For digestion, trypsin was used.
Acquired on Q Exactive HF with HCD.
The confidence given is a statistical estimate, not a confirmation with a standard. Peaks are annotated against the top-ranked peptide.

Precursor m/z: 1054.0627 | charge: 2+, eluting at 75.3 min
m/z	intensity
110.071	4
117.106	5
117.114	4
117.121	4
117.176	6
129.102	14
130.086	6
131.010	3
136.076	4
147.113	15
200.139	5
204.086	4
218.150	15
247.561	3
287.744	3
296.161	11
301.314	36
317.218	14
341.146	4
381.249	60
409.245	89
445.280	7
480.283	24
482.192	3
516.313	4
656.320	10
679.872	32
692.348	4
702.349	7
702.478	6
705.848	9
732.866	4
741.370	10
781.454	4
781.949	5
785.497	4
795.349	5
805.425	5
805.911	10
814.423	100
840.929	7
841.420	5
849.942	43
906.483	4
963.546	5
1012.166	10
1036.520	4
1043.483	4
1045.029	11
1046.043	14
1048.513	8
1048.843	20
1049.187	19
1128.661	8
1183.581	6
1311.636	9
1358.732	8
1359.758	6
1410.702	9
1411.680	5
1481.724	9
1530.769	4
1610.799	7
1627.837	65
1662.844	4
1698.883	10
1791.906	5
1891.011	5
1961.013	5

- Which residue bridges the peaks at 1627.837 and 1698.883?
  Between the peaks lies a gap of 71.046, matching alanine (A), for which the residue mass is 71.037.

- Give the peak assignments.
  147.113 = y1 +K, 218.150 = y2 +A, 317.218 = y3 +V, 445.280 = y4 +Q, 516.313 = y5 +A, 785.497 = y7 +RL, 1358.732 = y12, 679.872 = y12 2+, 1627.837 = y15 +PGD, 814.423 = y15 2+, 1698.883 = y16 +A, 849.942 = y16 2+, 906.483 = y17 2+ +I, 296.161 = b3 +(pyro)-QAL, 409.245 = b4 +I, 480.283 = b5 +A, 1662.844 = b16, 1961.013 = b19 +QVA, 129.102 = y1-H2O, 130.086 = y1-NH3, 200.139 = y2-H2O, 1610.799 = y15-NH3, 805.425 = y15-H2O 2+, 805.911 = y15-NH3 2+, 840.929 = y16-H2O 2+, 841.420 = y16-NH3 2+, 381.249 = a4, 341.146 = internal APGD

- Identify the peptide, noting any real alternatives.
  (pyro)-QALIAPGDTESQQRLAQVAK (prob. 0.99)

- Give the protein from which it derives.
  Talin-2 (Tln2, Q71LX4), residues 1174 to 1193.

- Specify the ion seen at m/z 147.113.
  The peak at m/z 147.113 belongs to y1, i.e. the last residue (K), charge 1+.

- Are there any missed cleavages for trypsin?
  The count is 1, after R14.